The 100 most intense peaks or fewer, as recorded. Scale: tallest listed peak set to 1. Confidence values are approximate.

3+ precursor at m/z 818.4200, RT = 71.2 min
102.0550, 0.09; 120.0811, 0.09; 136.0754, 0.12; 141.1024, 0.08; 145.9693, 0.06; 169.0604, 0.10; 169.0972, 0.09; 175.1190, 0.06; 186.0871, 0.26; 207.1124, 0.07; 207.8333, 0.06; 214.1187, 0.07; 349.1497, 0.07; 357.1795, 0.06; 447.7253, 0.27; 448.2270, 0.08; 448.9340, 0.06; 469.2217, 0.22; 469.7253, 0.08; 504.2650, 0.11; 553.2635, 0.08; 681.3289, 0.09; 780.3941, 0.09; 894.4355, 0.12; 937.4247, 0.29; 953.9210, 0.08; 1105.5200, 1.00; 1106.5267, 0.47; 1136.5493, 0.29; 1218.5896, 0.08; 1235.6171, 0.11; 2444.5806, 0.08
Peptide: AHTSVNAVNLEVLPAPEYSSAQR (90%)
Formula: C106H169N31O36; Matched intensity: 86%; Bond coverage: 9 of 22
Fragment ions: Imm-E at 102.0550, Imm-Y at 136.0754, PA-CO internal at 141.1024, PA internal at 169.0972, y1+ at 175.1190, NA internal at 186.0871, VN internal at 214.1187, y3-NH3+ at 357.1795, b9++ at 447.7253, b9++ iso1 at 448.2270, y8++ at 469.2217, y8++ iso1 at 469.7253, b10++ at 504.2650, y10++ at 553.2635, b7+ at 681.3289, b8+ at 780.3941, b9+ at 894.4355, y8+ at 937.4247, y10+ at 1105.5200, y10+ iso1 at 1106.5267, b11+ at 1136.5493, y11+ at 1218.5896, b12+ at 1235.6171

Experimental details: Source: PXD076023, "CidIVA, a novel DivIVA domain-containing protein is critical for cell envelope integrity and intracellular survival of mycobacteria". The sample: organism: Mycobacterium smegmatis; material: cell lysate immunoprecipitate; treatment: anti-FLAG pull-down; time: 12 h growth. Digestion of the proteins employed trypsin. Fragmentation: HCD; instrument: orbitrap.